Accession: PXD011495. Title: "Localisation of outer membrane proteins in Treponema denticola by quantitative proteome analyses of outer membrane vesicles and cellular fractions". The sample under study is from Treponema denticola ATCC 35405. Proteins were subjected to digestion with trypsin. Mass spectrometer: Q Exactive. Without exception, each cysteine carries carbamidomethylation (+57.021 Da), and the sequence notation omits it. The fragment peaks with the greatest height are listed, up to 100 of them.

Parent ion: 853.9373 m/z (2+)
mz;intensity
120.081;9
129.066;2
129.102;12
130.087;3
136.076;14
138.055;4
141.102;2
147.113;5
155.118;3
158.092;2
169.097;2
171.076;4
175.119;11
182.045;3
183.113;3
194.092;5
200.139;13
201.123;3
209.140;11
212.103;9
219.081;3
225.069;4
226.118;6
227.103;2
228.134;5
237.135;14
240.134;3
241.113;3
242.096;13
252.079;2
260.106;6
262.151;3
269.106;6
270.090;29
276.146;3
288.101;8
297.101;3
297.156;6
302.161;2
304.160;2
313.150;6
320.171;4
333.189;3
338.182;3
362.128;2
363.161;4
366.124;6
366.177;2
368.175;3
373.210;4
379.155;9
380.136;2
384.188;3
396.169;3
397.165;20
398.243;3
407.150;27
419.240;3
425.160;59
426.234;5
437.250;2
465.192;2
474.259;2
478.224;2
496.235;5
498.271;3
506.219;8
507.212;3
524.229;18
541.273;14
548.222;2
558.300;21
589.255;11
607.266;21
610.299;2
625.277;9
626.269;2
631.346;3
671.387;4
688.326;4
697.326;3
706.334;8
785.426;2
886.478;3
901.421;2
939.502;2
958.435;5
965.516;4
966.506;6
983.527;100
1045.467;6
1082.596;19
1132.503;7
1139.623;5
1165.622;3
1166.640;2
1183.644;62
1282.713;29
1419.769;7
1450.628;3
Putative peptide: [+42.0106]-NMHVTVPTNIPQASR
Certainty: 0.85
Alternative assignments: -
PTMs: acetylation on the N-terminus
Theoretical neutral mass: 1705.8570 Da
Bonds covered: 12 of 14
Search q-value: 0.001
Source protein: Flagellar filament outer layer protein FlaA, putative (TDE_1408, Q73MU9)
Residues: 162-176
Observed mass: 1705.860 Da
Stretches of unproven order: N1-M2, P11-Q12
Identified fragments: 129.066 = a1+, 158.092 = y1-NH3+, 175.119 = y1+, 183.113 = internal VT-H2O, 200.139 = internal NI-CO, 201.123 = internal VT, 209.140 = internal HV-CO, 226.118 = internal PQ, 228.134 = internal NI, 237.135 = internal HV, 241.113 = internal MH-CO, 260.106 = a2+, 262.151 = y2+, 269.106 = internal MH, 270.090 = b2-H2O+, 288.101 = b2+, 297.156 = internal PQA, 313.150 = internal PTN, 320.171 = internal HVT-H2O, 333.189 = y3+, 338.182 = internal HVT, 368.175 = internal MHV, 384.188 = internal PQAS, 397.165 = a3+, 407.150 = b3-H2O+, 425.160 = b3+, 426.234 = internal PTNI, 437.250 = internal HVTV, 496.235 = a4+, 506.219 = b4-H2O+, 524.229 = b4+, 541.273 = y5-NH3+, 558.300 = y5+, 607.266 = b5-H2O+, 625.277 = b5+, 671.387 = y6+, 706.334 = b6-H2O+, 785.426 = y7+, 886.478 = y8+, 965.516 = y9-H2O+, 966.506 = y9-NH3+, 983.527 = y9+, 1082.596 = y10+, 1183.644 = y11+, 1282.713 = y12+, 1419.769 = y13+